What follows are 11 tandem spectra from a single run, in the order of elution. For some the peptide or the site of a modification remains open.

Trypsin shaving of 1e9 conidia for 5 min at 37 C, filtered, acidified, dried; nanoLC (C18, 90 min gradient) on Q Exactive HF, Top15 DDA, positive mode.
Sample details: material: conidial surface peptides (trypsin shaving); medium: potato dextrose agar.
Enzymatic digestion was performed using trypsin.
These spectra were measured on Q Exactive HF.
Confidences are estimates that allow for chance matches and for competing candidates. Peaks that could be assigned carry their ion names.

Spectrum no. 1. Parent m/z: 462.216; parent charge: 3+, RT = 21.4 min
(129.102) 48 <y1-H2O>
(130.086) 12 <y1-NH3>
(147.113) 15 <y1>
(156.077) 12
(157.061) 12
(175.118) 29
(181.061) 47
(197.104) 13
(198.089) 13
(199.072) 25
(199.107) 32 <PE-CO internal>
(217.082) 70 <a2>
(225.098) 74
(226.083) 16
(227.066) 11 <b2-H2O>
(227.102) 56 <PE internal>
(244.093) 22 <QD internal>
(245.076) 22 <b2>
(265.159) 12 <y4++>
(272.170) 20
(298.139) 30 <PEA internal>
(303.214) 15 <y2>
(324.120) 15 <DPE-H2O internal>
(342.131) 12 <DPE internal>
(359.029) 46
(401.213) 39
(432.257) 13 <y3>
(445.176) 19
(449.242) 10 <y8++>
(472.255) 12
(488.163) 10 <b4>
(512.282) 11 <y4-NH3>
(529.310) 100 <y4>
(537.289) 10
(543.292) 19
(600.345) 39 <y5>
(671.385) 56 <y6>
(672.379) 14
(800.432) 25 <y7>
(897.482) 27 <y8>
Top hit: DEQDPEAAPERK [0.99]

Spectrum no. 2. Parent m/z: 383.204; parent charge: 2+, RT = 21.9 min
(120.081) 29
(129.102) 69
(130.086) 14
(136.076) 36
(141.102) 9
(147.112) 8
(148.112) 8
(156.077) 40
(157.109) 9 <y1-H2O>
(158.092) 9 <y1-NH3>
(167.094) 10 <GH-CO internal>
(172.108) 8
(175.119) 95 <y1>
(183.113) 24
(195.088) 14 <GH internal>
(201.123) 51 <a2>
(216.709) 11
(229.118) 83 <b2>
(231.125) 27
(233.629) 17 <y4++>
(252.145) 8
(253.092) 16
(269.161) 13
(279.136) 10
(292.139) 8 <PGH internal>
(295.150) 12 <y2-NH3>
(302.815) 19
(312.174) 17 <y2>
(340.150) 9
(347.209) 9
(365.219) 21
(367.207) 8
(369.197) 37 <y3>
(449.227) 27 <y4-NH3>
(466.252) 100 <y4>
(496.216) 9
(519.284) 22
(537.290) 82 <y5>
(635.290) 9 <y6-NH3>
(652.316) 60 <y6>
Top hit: IDAPGHR [0.99]

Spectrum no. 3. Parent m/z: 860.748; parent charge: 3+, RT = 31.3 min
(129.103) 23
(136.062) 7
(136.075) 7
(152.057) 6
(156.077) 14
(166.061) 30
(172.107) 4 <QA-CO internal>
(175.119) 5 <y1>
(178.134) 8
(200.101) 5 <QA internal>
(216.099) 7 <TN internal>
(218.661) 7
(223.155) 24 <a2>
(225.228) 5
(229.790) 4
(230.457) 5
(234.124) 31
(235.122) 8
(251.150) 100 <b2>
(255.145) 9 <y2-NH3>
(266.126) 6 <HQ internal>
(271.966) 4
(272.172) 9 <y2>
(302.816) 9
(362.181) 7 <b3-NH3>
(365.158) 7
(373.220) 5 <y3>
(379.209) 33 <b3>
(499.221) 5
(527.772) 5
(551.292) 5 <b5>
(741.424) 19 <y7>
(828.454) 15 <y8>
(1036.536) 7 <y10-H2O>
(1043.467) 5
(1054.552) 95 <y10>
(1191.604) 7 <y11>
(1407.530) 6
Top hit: LHQATNTSSSSSTSHPESPLSATPR [0.90]

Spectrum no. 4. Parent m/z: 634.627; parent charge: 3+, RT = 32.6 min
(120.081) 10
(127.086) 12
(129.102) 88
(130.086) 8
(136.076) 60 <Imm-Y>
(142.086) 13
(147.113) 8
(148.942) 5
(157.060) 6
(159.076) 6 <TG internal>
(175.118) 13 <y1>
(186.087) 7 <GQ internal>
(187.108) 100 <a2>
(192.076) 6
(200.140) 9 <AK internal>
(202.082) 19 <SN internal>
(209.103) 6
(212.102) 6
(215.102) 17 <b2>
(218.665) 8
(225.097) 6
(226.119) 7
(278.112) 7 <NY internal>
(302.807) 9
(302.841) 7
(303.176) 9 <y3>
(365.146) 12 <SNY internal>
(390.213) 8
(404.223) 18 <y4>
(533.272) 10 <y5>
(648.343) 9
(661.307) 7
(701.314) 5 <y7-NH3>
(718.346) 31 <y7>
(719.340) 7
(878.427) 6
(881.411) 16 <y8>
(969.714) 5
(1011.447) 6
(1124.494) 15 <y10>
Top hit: DVSNYAKNEYGQETGAR [0.99]

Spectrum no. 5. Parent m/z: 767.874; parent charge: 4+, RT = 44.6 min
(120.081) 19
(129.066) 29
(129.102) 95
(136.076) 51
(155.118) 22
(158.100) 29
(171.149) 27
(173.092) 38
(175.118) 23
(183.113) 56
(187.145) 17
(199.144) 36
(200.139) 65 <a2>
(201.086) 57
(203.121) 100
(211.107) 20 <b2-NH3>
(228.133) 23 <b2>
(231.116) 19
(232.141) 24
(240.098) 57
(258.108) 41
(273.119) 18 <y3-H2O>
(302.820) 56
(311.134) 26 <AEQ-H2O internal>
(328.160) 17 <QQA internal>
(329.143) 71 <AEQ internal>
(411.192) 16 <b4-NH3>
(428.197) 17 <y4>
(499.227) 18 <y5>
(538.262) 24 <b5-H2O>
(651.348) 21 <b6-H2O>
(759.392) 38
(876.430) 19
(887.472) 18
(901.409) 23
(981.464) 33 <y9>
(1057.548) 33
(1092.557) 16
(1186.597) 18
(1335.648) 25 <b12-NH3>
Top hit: QVAEQLAEQVQQAQQAEHAPKQEAHQGS [0.60] / none of these [0.40]

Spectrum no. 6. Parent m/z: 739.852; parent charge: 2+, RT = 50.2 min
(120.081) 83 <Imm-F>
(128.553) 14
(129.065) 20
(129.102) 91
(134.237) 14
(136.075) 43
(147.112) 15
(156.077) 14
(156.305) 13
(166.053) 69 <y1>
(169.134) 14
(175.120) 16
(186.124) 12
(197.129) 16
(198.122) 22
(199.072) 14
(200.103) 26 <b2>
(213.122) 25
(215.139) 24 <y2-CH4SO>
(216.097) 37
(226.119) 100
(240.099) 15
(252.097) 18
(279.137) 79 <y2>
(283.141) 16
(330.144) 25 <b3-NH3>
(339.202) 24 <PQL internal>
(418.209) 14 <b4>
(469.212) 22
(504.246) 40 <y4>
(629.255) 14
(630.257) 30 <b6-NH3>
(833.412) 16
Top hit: QAFANDLTNPQLM[Oxidation] [0.85] / none of these [0.15]

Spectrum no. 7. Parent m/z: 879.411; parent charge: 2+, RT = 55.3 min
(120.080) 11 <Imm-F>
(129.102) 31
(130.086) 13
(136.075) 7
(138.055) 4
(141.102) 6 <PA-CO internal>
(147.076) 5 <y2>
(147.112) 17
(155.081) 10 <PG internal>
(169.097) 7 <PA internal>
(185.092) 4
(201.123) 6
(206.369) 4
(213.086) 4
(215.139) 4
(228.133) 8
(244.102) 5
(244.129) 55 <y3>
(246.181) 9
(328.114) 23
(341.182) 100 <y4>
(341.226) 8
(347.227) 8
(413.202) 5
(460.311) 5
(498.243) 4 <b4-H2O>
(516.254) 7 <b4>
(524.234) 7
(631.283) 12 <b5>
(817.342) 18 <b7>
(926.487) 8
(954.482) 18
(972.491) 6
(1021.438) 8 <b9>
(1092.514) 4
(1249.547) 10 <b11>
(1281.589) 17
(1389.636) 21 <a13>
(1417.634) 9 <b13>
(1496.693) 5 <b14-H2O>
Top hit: PRFDDADFGVEPAPPGA [0.99]

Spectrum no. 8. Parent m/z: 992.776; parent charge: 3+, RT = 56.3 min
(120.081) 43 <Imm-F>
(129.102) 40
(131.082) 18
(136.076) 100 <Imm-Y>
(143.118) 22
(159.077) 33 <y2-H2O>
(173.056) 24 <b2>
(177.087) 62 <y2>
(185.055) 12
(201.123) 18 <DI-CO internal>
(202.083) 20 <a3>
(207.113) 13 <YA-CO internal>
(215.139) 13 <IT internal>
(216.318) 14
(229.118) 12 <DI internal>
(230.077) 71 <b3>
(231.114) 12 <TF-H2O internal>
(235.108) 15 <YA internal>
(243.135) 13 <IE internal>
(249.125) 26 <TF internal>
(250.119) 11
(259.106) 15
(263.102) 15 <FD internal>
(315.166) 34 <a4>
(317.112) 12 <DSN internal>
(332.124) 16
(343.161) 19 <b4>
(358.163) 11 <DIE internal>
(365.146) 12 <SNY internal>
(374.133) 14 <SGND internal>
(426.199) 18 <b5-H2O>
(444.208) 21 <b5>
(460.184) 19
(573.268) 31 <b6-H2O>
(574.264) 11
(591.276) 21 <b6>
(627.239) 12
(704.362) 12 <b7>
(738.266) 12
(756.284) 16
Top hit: DGGITFIKGPSGNDGGNSADIEFDSNYASA [0.60] / none of these [0.40]

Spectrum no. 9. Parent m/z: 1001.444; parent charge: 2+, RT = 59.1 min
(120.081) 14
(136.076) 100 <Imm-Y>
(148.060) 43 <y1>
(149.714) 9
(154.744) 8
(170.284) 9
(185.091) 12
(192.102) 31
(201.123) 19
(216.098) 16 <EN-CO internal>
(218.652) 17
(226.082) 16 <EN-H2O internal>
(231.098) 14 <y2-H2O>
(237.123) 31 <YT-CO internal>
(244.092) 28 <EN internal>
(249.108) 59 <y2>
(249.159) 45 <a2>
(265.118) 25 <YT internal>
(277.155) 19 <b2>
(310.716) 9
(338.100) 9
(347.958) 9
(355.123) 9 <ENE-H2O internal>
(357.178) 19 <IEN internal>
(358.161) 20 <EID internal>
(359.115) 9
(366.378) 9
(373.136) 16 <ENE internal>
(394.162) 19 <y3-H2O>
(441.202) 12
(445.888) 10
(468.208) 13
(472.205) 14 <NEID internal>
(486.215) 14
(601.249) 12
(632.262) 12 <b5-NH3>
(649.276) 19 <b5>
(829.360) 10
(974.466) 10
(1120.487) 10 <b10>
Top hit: YIENEIDAGDLEDIYTE [0.90]

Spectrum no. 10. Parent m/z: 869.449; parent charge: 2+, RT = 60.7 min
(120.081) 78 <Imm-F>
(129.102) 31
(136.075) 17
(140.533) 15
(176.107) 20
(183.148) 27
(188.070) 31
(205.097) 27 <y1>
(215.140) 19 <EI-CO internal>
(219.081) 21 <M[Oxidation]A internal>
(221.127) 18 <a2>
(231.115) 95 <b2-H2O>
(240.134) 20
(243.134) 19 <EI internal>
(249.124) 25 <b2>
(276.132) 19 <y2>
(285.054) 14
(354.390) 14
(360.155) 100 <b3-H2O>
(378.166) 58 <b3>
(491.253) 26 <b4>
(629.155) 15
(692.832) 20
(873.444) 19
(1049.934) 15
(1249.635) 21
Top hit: FTEIVAAEKLGGVM[Oxidation]AW [0.90]

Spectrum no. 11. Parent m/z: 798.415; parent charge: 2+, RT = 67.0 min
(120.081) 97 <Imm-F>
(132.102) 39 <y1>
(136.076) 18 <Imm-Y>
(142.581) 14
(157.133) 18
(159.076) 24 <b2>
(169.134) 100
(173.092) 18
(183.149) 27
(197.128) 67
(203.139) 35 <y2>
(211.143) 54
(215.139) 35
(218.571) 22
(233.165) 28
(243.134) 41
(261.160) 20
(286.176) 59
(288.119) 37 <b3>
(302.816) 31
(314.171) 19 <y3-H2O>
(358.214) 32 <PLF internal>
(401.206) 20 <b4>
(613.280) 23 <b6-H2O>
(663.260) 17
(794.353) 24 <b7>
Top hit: TGEIETYPLFLEAI [0.90]